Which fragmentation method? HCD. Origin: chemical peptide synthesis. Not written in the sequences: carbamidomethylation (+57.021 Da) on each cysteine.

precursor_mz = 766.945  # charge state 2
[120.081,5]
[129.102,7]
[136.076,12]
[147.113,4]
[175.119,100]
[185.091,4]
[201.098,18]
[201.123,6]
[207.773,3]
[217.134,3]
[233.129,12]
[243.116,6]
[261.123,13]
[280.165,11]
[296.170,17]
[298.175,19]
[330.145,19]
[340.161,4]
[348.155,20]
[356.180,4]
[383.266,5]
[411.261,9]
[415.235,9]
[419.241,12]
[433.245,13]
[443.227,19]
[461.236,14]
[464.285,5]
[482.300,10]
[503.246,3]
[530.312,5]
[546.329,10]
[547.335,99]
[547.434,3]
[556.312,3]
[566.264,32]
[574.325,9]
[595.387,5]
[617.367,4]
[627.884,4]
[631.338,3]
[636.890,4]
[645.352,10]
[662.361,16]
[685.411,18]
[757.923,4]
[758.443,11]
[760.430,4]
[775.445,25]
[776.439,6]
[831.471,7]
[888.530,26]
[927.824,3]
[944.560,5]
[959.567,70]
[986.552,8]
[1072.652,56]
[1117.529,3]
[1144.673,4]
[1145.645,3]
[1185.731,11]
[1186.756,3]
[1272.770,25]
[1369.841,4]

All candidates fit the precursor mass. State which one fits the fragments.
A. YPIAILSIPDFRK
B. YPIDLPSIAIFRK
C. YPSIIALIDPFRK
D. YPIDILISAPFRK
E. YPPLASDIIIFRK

Answer: C (YPSIIALIDPFRK). b and y ions that find a matching peak: 9 for A, 6 for B, 18 for C, 8 for D and 6 for E.

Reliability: very strong, 99%
Marked peaks:
immonium F 120.081
y1-H2O 129.102
immonium Y 136.076
y1 147.113
internal PS 185.091
internal SI 201.123
a2 233.129
b2-H2O 243.116
b2 261.123
internal PSI-H2O 280.165
internal PSI 298.175
b3-H2O 330.145
b3 348.155
internal PSII 411.261
a4 433.245
b4-H2O 443.227
b4 461.236
internal PSIIA 482.300
y4-NH3 530.312
a5 546.329
y4 547.335
b5-H2O 556.312
b5 574.325
a6 617.367
y11-H2O++ 627.884
y11++ 636.890
b6 645.352
y5 662.361
y12++ 685.411
b7 758.443
y6 775.445
y7 888.530
y8 959.567
b9 986.552
y9 1072.652
y10 1185.731
y11 1272.770